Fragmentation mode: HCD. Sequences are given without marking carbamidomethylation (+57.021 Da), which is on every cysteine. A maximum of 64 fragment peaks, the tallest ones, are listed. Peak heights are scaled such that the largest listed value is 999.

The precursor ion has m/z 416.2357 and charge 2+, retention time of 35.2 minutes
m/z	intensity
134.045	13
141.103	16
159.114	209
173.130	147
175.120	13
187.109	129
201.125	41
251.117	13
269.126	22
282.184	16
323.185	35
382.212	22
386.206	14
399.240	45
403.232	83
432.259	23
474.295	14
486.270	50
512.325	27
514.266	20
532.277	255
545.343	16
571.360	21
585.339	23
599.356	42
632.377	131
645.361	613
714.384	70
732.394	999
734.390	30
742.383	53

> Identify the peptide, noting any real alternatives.
VSLERLD
Posterior probability: 99%

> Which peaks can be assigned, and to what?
{"732.394": "y6", "645.361": "y5", "532.277": "y4", "159.114": "a2", "173.130": "internal SL-28", "187.109": "b2", "403.232": "y3", "714.384": "y6-18", "486.270": "internal SLER", "399.240": "internal LER", "201.125": "internal SL", "323.185": "y5^2+", "512.325": "internal LERL", "585.339": "b5", "514.266": "y4-18", "282.184": "b3-18", "386.206": "y3-17", "134.045": "y1"}

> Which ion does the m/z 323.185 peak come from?
The signal at m/z 323.185 is annotated y5^2+: the last 5 residues (LERLD), charge 2+.

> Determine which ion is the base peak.
mz=732.394; ion=y6; description=the last 6 residues (SLERLD), charge 1+

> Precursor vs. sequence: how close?
The calculated value is m/z 416.2322, and the resulting error is +8.5 ppm.